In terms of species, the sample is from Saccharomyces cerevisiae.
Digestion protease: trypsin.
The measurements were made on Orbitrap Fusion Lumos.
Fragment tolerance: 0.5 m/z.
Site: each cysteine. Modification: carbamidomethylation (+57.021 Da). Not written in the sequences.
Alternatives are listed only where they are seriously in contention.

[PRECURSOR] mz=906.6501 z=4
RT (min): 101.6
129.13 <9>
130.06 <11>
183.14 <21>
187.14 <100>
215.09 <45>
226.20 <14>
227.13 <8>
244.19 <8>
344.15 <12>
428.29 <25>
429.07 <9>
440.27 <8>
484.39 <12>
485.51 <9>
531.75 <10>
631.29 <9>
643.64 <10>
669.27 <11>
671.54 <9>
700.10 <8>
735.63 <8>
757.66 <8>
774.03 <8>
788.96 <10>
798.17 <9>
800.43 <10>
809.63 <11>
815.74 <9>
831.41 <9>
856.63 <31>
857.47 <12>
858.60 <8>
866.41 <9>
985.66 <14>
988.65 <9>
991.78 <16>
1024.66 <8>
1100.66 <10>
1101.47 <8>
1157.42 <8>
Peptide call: TLEPIPKEENAEEDDESEWS(+79.97)DDEPEVVREK 0.70; else TLEPIPKEENAEEDDES(+79.97)EWSDDEPEVVREK 0.20
Organism: Saccharomyces cerevisiae
Observed mass: 3622.571 Da
Peak identities (best match): 129.13: y1-H2O, 187.14: a2, 215.09: b2, 344.15: b3, 800.43: y13-H3PO4^2, 856.63: y7, 857.47: y7 iso1, 985.66: y8, 1100.66: y9, 1101.47: y9 iso1